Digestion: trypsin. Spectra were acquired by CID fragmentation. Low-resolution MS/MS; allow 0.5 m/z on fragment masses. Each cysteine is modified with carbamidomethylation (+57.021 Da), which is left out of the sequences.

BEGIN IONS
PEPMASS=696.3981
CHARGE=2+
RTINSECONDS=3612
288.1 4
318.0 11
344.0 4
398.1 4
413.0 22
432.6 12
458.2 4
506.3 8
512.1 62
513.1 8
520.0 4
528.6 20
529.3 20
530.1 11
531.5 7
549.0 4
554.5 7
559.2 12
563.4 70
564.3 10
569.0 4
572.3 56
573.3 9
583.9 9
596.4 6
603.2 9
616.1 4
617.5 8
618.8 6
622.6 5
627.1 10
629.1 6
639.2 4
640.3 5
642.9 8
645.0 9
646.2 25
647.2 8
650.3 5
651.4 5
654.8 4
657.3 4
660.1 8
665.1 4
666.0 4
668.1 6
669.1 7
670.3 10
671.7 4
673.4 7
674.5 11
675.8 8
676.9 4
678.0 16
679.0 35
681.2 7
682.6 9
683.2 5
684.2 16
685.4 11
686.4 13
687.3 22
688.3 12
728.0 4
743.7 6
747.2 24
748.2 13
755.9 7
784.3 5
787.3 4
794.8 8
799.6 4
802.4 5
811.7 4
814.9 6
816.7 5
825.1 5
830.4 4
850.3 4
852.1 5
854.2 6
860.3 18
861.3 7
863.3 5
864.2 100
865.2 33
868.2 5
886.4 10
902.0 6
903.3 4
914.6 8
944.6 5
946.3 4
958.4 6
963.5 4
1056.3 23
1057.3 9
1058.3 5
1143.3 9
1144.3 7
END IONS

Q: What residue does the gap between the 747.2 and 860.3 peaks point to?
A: The peaks are 113.1 apart, matching leucine or isoleucine (L/I) with residue mass 113.1.

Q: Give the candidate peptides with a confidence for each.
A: FTSPVLTSTGILR
P(correct): 99%
Lower-ranked matches: none

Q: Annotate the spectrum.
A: 288.1 [y2]; 458.2 [y4]; 559.2 [y5]; 646.2 [y6]; 747.2 [y7]; 860.3 [y8]; 528.6 [y10++]; 572.3 [y11++]; 645.0 [b6]; 563.4 [y11-H2O++]; 318.0 [b3-H2O]; 627.1 [b6-H2O]; 687.3 [parent-H2O++]; 647.2 [y6 isotope]; 748.2 [y7 isotope]; 861.3 [y8 isotope]